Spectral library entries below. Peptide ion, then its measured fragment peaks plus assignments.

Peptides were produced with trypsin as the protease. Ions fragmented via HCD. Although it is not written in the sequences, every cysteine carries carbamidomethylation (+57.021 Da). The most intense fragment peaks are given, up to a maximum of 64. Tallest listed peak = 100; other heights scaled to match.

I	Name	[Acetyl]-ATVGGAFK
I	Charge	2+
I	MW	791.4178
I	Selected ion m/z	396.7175
"Product m/z","Rel. Int.","assignment"
"56.050","8",""
"70.066","10",""
"72.082","96","V immonium"
"74.061","73","T immonium"
"84.045","12",""
"84.081","27","K-NH3 immonium"
"86.061","21","a1"
"86.097","85",""
"87.056","5",""
"88.040","4",""
"101.071","6",""
"102.038","4",""
"102.055","4",""
"104.053","4",""
"110.072","13",""
"114.055","22","b1"
"120.081","60","F immonium"
"127.123","3",""
"129.102","42","y1-H2O"
"130.086","22","y1-NH3"
"136.076","35",""
"141.066","4",""
"143.118","5",""
"147.113","45","y1"
"155.118","8",""
"157.134","5",""
"158.092","4",""
"169.097","5",""
"173.075","11",""
"173.129","71","int. TV-CO"
"175.119","14",""
"183.113","6","int. TV-H2O"
"185.128","5",""
"186.087","16","int. GGA"
"187.108","4","a2"
"197.092","18","b2-H2O"
"201.123","13","int. TV"
"209.103","7",""
"214.118","3","int. VGG"
"215.103","24","b2"
"218.150","8",""
"235.144","9",""
"257.161","4",""
"268.166","56",""
"276.170","5","y2-H2O"
"294.181","31","y2"
"296.161","14","b3-H2O"
"305.160","11",""
"333.156","6","int. GGAF"
"338.182","3",""
"365.219","7","y3"
"387.711","4","parent-H2O²⁺"
"401.287","4",""
"402.271","4",""
"405.229","3",""
"410.204","7","b5-H2O"
"422.240","8","y4"
"479.262","100","y5"
"530.329","12",""
"544.321","4",""
"578.330","21","y6"
"591.328","7",""
"679.377","8","y7"
"693.393","10",""
//
Confidence: 0.99

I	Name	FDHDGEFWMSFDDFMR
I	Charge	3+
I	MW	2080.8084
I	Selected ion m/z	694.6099
"Product m/z","Rel. Int.","assignment"
"147.113","4",""
"159.092","74","W immonium"
"162.092","4",""
"169.134","5",""
"171.112","4",""
"172.074","5",""
"175.119","30","y1"
"183.113","5",""
"185.165","9",""
"187.087","15",""
"201.122","8",""
"207.113","19",""
"216.100","6",""
"217.154","6",""
"221.128","8",""
"235.108","8","a2"
"253.093","9","int. DH"
"263.103","10","b2"
"289.131","9","y2-NH3"
"400.162","12","b3"
"453.227","32","y3"
"481.633","7",""
"503.699","6",""
"504.208","8",""
"515.186","9","b4"
"544.321","13",""
"568.255","22","y4"
"569.251","14",""
"572.208","8","b5"
"586.238","7",""
"683.285","42","y5"
"685.275","8",""
"701.254","36","b6"
"813.304","7",""
"820.321","11","a7"
"830.351","28","y6"
"848.323","42","b7"
"887.329","8",""
"917.382","100","y7"
"919.384","14",""
"1006.400","10","a8"
"1030.415","10","y8-H2O"
"1034.401","17","b8"
"1048.420","31","y8"
"1049.408","11",""
"1208.109","8",""
"1241.662","9",""
"1566.064","10",""
"1886.816","9",""
//
Confidence: 0.99